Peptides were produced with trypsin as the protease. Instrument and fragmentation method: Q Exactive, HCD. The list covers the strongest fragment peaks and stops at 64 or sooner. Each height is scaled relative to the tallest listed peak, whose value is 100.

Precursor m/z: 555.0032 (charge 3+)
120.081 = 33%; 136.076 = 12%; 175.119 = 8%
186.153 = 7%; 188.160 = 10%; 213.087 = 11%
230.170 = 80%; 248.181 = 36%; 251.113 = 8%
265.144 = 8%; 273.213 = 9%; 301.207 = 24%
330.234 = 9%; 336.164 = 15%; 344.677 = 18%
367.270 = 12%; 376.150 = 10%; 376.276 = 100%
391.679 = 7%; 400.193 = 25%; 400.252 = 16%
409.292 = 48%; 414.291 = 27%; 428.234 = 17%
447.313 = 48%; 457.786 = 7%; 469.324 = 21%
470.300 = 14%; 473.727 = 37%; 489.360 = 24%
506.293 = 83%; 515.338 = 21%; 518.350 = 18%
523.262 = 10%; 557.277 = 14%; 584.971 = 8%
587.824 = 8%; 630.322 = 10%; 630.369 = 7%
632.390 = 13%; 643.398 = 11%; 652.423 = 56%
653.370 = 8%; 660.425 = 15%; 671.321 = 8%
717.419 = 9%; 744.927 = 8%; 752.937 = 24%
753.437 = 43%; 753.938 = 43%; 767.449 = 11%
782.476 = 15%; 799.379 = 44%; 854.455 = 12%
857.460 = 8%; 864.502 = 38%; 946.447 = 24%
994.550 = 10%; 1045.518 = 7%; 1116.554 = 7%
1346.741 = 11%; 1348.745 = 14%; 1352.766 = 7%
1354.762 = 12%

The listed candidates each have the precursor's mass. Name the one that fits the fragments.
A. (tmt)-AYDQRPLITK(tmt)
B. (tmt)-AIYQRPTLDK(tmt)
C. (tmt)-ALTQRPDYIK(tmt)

Option C.

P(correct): 99%
Peak assignments: {"136.076": "imm(Y)", "230.170": "intact tag", "273.213": "a1", "301.207": "b1", "376.150": "internal-PDY", "376.276": "y1", "400.252": "b5^2", "414.291": "b2", "489.360": "y2", "506.293": "b7^2", "515.338": "b3", "587.824": "b8^2", "643.398": "b4", "652.423": "y3", "767.449": "y4", "782.476": "b5-NH3", "864.502": "y5", "994.550": "b7-NH3"}